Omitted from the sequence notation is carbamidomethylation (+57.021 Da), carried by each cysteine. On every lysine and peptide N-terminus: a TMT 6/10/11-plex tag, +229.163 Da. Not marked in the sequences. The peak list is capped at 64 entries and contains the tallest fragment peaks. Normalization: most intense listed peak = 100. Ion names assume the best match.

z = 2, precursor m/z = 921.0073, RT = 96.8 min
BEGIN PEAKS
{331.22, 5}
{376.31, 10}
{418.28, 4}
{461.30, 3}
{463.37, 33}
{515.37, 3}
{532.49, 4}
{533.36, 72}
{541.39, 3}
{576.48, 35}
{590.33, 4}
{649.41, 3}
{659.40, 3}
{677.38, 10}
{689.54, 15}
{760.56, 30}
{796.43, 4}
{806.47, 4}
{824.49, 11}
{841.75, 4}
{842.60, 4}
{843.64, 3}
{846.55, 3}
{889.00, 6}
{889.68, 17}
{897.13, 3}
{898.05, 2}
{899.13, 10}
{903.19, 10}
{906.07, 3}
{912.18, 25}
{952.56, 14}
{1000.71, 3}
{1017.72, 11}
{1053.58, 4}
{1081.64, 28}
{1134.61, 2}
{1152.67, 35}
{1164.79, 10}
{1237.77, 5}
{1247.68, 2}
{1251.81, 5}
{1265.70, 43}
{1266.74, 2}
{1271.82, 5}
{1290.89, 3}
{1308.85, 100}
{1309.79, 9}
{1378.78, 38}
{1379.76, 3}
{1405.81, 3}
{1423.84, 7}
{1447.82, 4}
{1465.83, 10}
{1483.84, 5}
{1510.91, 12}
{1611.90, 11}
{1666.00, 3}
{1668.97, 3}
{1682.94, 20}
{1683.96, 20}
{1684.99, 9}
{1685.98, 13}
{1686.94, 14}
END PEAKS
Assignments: y10 1308.85, b3 533.36, b10 1265.70, b11 1378.78, b9 1152.67, y3 576.48, y2 463.37, y5 760.56, b8 1081.64, p-H2O(2+) 912.18, y6 889.68, y4 689.54, b7 952.56, y12 1510.91, y7 1017.72, b6 824.49, b5 677.38, b12 1465.83, y1 376.31, y8 1164.79, y10 iso1 1309.79, y11 1423.84, y9 1251.81, a10 1237.77, b1 331.22, b4 590.33, a6 796.43, b6-H2O 806.47, b2 418.28, b12-H2O 1447.82, a8 1053.58, y10-H2O 1290.89, y11-H2O 1405.81, b3-H2O 515.37, y7-NH3 1000.71, a5 649.41, b5-H2O 659.40, b11 iso1 1379.76, b10 iso1 1266.74, b9-H2O 1134.61, b10-H2O 1247.68
Rank 1: TSDGSFQEAIISK
Confidence in the match: secure
Molecular formula: C75[13C]8H135N17[15N]2O27 | Precursor error: +0.9 ppm | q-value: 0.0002 | Organism: Homo sapiens | Neutral mass: 1840.000 Da | Residues whose order the peaks leave open: none

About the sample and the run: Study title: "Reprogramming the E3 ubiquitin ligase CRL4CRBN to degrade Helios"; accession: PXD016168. This sample is of Homo sapiens origin. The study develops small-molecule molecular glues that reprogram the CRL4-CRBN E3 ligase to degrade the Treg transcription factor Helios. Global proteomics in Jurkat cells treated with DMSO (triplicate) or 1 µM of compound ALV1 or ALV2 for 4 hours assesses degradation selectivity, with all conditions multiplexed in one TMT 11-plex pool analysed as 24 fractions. Sample conditions: run type: fraction series; strain: Jurkat; material: cells; health: T-cell acute lymphoblastic leukemia cell line; time: 4 hours; tmt channels: vehicle (DMSO) x3, ALV1 1 µM, ALV2 1 µM; fraction: 16. Proteolysis was carried out with trypsin. Peptides were fragmented with CID and the spectra were recorded on Orbitrap Fusion Lumos. Fragment m/z values are accurate only to about 0.5.